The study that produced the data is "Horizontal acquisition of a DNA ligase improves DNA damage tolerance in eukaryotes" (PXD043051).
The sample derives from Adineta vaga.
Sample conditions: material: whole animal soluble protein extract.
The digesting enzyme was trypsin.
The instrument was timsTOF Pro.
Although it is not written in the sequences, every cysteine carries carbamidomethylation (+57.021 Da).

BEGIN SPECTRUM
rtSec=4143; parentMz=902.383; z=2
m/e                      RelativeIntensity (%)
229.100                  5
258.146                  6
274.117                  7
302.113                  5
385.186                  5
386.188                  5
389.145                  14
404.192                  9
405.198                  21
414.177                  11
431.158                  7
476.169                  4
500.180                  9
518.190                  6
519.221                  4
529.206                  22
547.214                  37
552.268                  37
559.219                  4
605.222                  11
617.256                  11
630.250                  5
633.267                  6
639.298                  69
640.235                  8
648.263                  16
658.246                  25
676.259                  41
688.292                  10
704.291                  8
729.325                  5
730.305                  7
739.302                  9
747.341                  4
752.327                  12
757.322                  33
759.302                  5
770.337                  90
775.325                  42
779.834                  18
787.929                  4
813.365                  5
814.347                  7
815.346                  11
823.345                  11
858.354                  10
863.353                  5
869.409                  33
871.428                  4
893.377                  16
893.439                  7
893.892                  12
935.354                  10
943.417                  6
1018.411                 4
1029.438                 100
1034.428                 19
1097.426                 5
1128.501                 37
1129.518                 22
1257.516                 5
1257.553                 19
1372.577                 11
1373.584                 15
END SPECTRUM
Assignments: -
Hits: unidentified
Observed mass: 1802.751 Da